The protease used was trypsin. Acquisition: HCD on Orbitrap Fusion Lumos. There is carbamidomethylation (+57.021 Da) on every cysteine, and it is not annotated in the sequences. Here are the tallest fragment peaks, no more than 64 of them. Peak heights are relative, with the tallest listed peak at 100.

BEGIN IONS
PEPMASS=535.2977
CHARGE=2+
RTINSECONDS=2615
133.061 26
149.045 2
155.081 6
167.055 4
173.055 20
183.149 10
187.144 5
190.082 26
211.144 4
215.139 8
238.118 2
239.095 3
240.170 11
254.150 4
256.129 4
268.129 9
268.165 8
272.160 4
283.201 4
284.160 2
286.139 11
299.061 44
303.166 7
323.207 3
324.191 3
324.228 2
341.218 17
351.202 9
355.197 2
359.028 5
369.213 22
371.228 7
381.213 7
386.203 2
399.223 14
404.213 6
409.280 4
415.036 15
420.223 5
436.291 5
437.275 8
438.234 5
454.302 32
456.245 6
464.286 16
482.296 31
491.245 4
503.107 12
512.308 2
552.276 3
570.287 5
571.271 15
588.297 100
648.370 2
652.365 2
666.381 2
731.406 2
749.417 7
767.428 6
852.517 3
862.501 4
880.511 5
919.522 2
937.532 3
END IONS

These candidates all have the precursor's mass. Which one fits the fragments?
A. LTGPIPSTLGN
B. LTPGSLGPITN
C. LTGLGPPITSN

Answer: A

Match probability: 0.99
Labelled peaks:
| m/z | ion |
|---|---|
| 133.061 | y1 |
| 155.081 | int(GP) |
| 173.055 | y2-NH3 |
| 183.149 | int(PI-CO) |
| 187.144 | a2 |
| 190.082 | y2 |
| 211.144 | int(PI) |
| 215.139 | b2 |
| 238.118 | int(TGP-H2O) |
| 254.150 | b3-H2O |
| 256.129 | int(TGP) |
| 268.165 | int(GPI) |
| 272.160 | b3 |
| 286.139 | y3-NH3 |
| 303.166 | y3 |
| 341.218 | a4 |
| 351.202 | b4-H2O |
| 369.213 | b4 |
| 386.203 | y4-H2O |
| 399.223 | int(IPST) |
| 404.213 | y4 |
| 454.302 | a5 |
| 456.245 | int(PSTLG) |
| 464.286 | b5-H2O |
| 482.296 | b5 |
| 491.245 | y5 |
| 570.287 | y6-H2O |
| 571.271 | y6-NH3 |
| 588.297 | y6 |
| 648.370 | b7-H2O |
| 666.381 | b7 |
| 749.417 | b8-H2O |
| 767.428 | b8 |
| 852.517 | a9 |
| 862.501 | b9-H2O |
| 880.511 | b9 |
| 919.522 | b10-H2O |
| 937.532 | b10 |